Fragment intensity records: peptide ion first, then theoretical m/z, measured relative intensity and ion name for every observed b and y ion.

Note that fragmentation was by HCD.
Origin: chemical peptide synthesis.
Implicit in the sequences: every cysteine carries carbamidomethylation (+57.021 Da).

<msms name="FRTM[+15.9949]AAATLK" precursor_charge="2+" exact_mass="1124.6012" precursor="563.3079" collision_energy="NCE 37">
<peak_list>
<ion mz="147.113" intensity="100" ion="y1"/>
<ion mz="260.197" intensity="43" ion="y2"/>
<ion mz="304.177" intensity="8" ion="b2"/>
<ion mz="312.152" intensity="11" ion="b5 2+"/>
<ion mz="347.671" intensity="13" ion="b6 2+"/>
<ion mz="361.245" intensity="15" ion="y3"/>
<ion mz="383.189" intensity="6" ion="b7 2+"/>
<ion mz="405.224" intensity="2" ion="b3"/>
<ion mz="432.282" intensity="6" ion="y4"/>
<ion mz="433.713" intensity="8" ion="b8 2+"/>
<ion mz="503.319" intensity="4" ion="y5"/>
<ion mz="552.260" intensity="5" ion="b4"/>
<ion mz="574.356" intensity="4" ion="y6"/>
<ion mz="623.297" intensity="19" ion="b5"/>
<ion mz="694.334" intensity="25" ion="b6"/>
<ion mz="765.371" intensity="40" ion="b7"/>
<ion mz="866.419" intensity="46" ion="b8"/>
<ion mz="979.503" intensity="12" ion="b9"/>
</peak_list>
</msms>

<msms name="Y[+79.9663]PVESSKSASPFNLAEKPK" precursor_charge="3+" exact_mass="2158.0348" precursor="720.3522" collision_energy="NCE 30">
<peak_list>
<ion mz="147.113" intensity="16" ion="y1"/>
<ion mz="244.166" intensity="50" ion="y2"/>
<ion mz="341.090" intensity="39" ion="b2"/>
<ion mz="372.261" intensity="26" ion="y3"/>
<ion mz="440.158" intensity="22" ion="b3"/>
<ion mz="501.303" intensity="10" ion="y4"/>
<ion mz="515.218" intensity="5" ion="b9 2+"/>
<ion mz="522.298" intensity="65" ion="y9 2+"/>
<ion mz="565.814" intensity="7" ion="y10 2+"/>
<ion mz="569.201" intensity="26" ion="b4"/>
<ion mz="572.340" intensity="48" ion="y5"/>
<ion mz="607.260" intensity="7" ion="b11 2+"/>
<ion mz="685.424" intensity="31" ion="y6"/>
<ion mz="737.816" intensity="8" ion="b13 2+"/>
<ion mz="752.412" intensity="8" ion="y14 2+"/>
<ion mz="794.358" intensity="7" ion="b14 2+"/>
<ion mz="795.928" intensity="46" ion="y15 2+"/>
<ion mz="799.467" intensity="48" ion="y7"/>
<ion mz="860.449" intensity="100" ion="y16 2+"/>
<ion mz="871.360" intensity="8" ion="b7"/>
<ion mz="909.983" intensity="52" ion="y17 2+"/>
<ion mz="946.536" intensity="19" ion="y8"/>
<ion mz="1043.588" intensity="47" ion="y9"/>
<ion mz="1116.461" intensity="25" ion="b10"/>
<ion mz="1130.620" intensity="18" ion="y10"/>
<ion mz="1288.690" intensity="10" ion="y12"/>
</peak_list>
</msms>

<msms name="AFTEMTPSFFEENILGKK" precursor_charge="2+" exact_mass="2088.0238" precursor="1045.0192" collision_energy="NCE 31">
<peak_list>
<ion mz="147.113" intensity="7" ion="y1"/>
<ion mz="219.113" intensity="19" ion="b2"/>
<ion mz="275.208" intensity="3" ion="y2"/>
<ion mz="320.160" intensity="17" ion="b3"/>
<ion mz="332.229" intensity="11" ion="y3"/>
<ion mz="445.313" intensity="9" ion="y4"/>
<ion mz="449.203" intensity="13" ion="b4"/>
<ion mz="558.397" intensity="4" ion="y5"/>
<ion mz="580.244" intensity="5" ion="b5"/>
<ion mz="656.351" intensity="3" ion="y11 2+"/>
<ion mz="672.440" intensity="9" ion="y6"/>
<ion mz="681.291" intensity="6" ion="b6"/>
<ion mz="704.877" intensity="17" ion="y12 2+"/>
<ion mz="755.401" intensity="9" ion="y13 2+"/>
<ion mz="801.483" intensity="7" ion="y7"/>
<ion mz="885.443" intensity="2" ion="y15 2+"/>
<ion mz="930.525" intensity="7" ion="y8"/>
<ion mz="1077.594" intensity="15" ion="y9"/>
<ion mz="1224.662" intensity="8" ion="y10"/>
<ion mz="1311.694" intensity="8" ion="y11"/>
<ion mz="1408.747" intensity="100" ion="y12"/>
<ion mz="1509.795" intensity="19" ion="y13"/>
<ion mz="1640.835" intensity="8" ion="y14"/>
</peak_list>
</msms>

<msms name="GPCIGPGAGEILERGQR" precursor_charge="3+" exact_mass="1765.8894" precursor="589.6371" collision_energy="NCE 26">
<peak_list>
<ion mz="155.081" intensity="3" ion="b2"/>
<ion mz="315.112" intensity="22" ion="b3"/>
<ion mz="428.196" intensity="7" ion="b4"/>
<ion mz="485.218" intensity="4" ion="b5"/>
<ion mz="529.291" intensity="2" ion="y9 2+"/>
<ion mz="593.320" intensity="2" ion="y11 2+"/>
<ion mz="641.847" intensity="40" ion="y12 2+"/>
<ion mz="670.357" intensity="100" ion="y13 2+"/>
<ion mz="726.900" intensity="33" ion="y14 2+"/>
<ion mz="806.915" intensity="20" ion="y15 2+"/>
</peak_list>
</msms>

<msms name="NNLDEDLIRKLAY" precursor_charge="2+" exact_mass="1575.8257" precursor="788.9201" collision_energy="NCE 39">
<peak_list>
<ion mz="182.081" intensity="17" ion="y1"/>
<ion mz="229.093" intensity="100" ion="b2"/>
<ion mz="253.118" intensity="9" ion="y2"/>
<ion mz="342.177" intensity="15" ion="b3"/>
<ion mz="438.787" intensity="2" ion="y7 2+"/>
<ion mz="457.204" intensity="3" ion="b4"/>
<ion mz="494.297" intensity="7" ion="y4"/>
<ion mz="560.822" intensity="1" ion="y9 2+"/>
<ion mz="650.398" intensity="18" ion="y5"/>
<ion mz="701.274" intensity="2" ion="b6"/>
<ion mz="763.482" intensity="13" ion="y6"/>
<ion mz="876.567" intensity="33" ion="y7"/>
<ion mz="991.594" intensity="19" ion="y8"/>
<ion mz="1083.543" intensity="2" ion="b9"/>
<ion mz="1120.636" intensity="24" ion="y9"/>
<ion mz="1211.638" intensity="2" ion="b10"/>
<ion mz="1235.663" intensity="33" ion="y10"/>
<ion mz="1348.747" intensity="12" ion="y11"/>
</peak_list>
</msms>

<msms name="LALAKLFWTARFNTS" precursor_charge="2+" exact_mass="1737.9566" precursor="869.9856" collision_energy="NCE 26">
<peak_list>
<ion mz="185.128" intensity="22" ion="b2"/>
<ion mz="298.213" intensity="56" ion="b3"/>
<ion mz="369.250" intensity="44" ion="b4"/>
<ion mz="497.345" intensity="22" ion="b5"/>
<ion mz="610.429" intensity="89" ion="b6"/>
<ion mz="624.310" intensity="22" ion="y5"/>
<ion mz="636.385" intensity="11" ion="b11 2+"/>
<ion mz="685.864" intensity="44" ion="y11 2+"/>
<ion mz="695.347" intensity="33" ion="y6"/>
<ion mz="709.919" intensity="22" ion="b12 2+"/>
<ion mz="721.383" intensity="33" ion="y12 2+"/>
<ion mz="766.940" intensity="44" ion="b13 2+"/>
<ion mz="777.925" intensity="44" ion="y13 2+"/>
<ion mz="796.395" intensity="44" ion="y7"/>
<ion mz="813.444" intensity="22" ion="y14 2+"/>
<ion mz="817.464" intensity="67" ion="b14 2+"/>
<ion mz="943.576" intensity="22" ion="b8"/>
<ion mz="982.474" intensity="89" ion="y8"/>
<ion mz="1044.624" intensity="11" ion="b9"/>
<ion mz="1115.661" intensity="11" ion="b10"/>
<ion mz="1129.542" intensity="100" ion="y9"/>
<ion mz="1242.627" intensity="89" ion="y10"/>
<ion mz="1271.762" intensity="22" ion="b11"/>
<ion mz="1370.722" intensity="22" ion="y11"/>
</peak_list>
</msms>

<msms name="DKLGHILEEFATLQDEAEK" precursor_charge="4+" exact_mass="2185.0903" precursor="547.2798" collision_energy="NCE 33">
<peak_list>
<ion mz="147.113" intensity="18" ion="y1"/>
<ion mz="244.129" intensity="5" ion="b2"/>
<ion mz="276.155" intensity="14" ion="y2"/>
<ion mz="332.692" intensity="4" ion="b6 2+"/>
<ion mz="347.193" intensity="25" ion="y3"/>
<ion mz="357.213" intensity="3" ion="b3"/>
<ion mz="360.164" intensity="6" ion="y6 2+"/>
<ion mz="389.235" intensity="3" ion="b7 2+"/>
<ion mz="414.235" intensity="2" ion="b4"/>
<ion mz="416.706" intensity="7" ion="y7 2+"/>
<ion mz="452.238" intensity="4" ion="b12 3+"/>
<ion mz="453.756" intensity="9" ion="b8 2+"/>
<ion mz="476.235" intensity="25" ion="y4"/>
<ion mz="518.277" intensity="62" ion="b9 2+"/>
<ion mz="551.294" intensity="25" ion="b5"/>
<ion mz="591.262" intensity="76" ion="y5"/>
<ion mz="591.811" intensity="46" ion="b10 2+"/>
<ion mz="627.330" intensity="29" ion="b11 2+"/>
<ion mz="664.378" intensity="20" ion="b6"/>
<ion mz="677.854" intensity="12" ion="b12 2+"/>
<ion mz="719.321" intensity="100" ion="y6"/>
<ion mz="777.462" intensity="10" ion="b7"/>
<ion mz="832.405" intensity="35" ion="y7"/>
<ion mz="906.504" intensity="10" ion="b8"/>
<ion mz="915.449" intensity="1" ion="y16 2+"/>
<ion mz="933.452" intensity="19" ion="y8"/>
<ion mz="1035.547" intensity="32" ion="b9"/>
<ion mz="1182.615" intensity="9" ion="b10"/>
<ion mz="1253.652" intensity="6" ion="b11"/>
<ion mz="1354.700" intensity="1" ion="b12"/>
</peak_list>
</msms>